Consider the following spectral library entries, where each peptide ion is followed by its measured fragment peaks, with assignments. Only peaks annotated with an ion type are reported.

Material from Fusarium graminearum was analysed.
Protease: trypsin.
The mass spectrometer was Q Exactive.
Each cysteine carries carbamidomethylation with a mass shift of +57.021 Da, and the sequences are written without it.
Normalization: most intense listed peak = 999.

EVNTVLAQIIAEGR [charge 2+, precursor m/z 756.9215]
175.119	63	y1
188.103	59	int(NT-28)
198.087	110	int(NT-18)
201.124	184	a2
211.108	112	b2-18
216.098	98	int(NT)
229.119	101	b2
232.141	162	y2
313.186	49	int(LAQ)
315.167	88	a3
325.152	123	b3-18
343.163	114	b3
361.185	39	y3
426.200	285	b4-18
432.222	202	y4
444.210	145	b4
525.268	126	b5-18
545.307	145	y5
658.390	119	y6
786.452	179	y7
857.485	500	y8
970.572	999	y9
1069.641	237	y10
1170.693	70	y11
1171.690	88	y11 iso1
1284.722	117	y12
Certainty: firm

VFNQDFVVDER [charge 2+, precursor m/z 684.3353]
101.072	65	Q immonium
120.081	986	F immonium
175.119	259	y1
219.150	714	a2
243.110	187	int(NQ)
247.145	305	b2
262.119	170	int(FN)
304.162	999	y2
358.137	130	int(NQD)
361.187	90	b3
419.190	216	y3
505.206	72	int(FNQD)
518.259	394	y4
617.328	335	y5
764.396	538	y6
879.422	607	y7
990.457	137	y8-17
1007.484	258	y8
1104.498	152	y9-17
1121.527	514	y9
Certainty: firm